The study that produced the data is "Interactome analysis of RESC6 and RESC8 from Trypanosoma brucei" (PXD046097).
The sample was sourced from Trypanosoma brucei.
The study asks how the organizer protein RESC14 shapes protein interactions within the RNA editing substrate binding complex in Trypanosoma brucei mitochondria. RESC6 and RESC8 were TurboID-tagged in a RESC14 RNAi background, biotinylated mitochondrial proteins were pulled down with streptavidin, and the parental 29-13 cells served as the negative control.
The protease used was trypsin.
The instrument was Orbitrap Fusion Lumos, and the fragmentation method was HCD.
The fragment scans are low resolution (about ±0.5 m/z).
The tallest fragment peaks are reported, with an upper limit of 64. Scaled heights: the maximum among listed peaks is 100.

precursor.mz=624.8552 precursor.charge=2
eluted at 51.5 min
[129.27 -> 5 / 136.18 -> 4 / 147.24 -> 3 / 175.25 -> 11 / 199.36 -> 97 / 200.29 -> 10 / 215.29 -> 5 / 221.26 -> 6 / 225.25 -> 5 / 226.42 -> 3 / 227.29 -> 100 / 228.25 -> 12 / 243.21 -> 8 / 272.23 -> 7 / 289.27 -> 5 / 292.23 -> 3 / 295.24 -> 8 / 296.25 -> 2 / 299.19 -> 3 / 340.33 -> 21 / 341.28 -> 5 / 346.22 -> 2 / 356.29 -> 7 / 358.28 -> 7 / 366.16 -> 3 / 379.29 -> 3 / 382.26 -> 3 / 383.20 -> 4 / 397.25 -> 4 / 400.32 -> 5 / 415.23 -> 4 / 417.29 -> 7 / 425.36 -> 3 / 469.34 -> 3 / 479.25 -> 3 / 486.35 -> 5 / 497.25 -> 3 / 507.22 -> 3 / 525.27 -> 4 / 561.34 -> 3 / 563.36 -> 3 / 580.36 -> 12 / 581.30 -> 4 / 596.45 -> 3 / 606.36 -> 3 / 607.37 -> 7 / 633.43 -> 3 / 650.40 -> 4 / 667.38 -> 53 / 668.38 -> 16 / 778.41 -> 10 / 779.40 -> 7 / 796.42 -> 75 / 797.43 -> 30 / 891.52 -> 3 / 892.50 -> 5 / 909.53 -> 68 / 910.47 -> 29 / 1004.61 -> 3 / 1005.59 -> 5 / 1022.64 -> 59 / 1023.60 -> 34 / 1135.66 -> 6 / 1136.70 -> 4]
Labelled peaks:
175.25,y1 +R
289.27,y2 +N
417.29,y3 +Q
580.36,y4 +Y
667.38,y5 +S
796.42,y6 +E
909.53,y7 +L
1022.64,y8 +L
1135.66,y9 +L
227.29,b2 +LL
340.33,b3 +L
272.23,y2-NH3
400.32,y3-NH3
563.36,y4-NH3
650.40,y5-NH3
778.41,y6-H2O
891.52,y7-H2O
892.50,y7-NH3
1004.61,y8-H2O
1005.59,y8-NH3
199.36,a2
425.36,a4
136.18,imm Y
581.30,y4 iso1
668.38,y5 iso1
797.43,y6 iso1
910.47,y7 iso1
1023.60,y8 iso1
1136.70,y9 iso1
Proposed peptides:
1. LLLLESYQNR: 99%
Formula: C56H93N15O17
Monoisotopic mass: 1247.6874 Da
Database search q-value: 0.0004
Protein match: Uncharacterized protein (30M24.380, Q586P5)
Protein positions: 653-662
Organism: Trypanosoma brucei
Neutral mass: 1247.696 Da
Order not shown by the fragments: none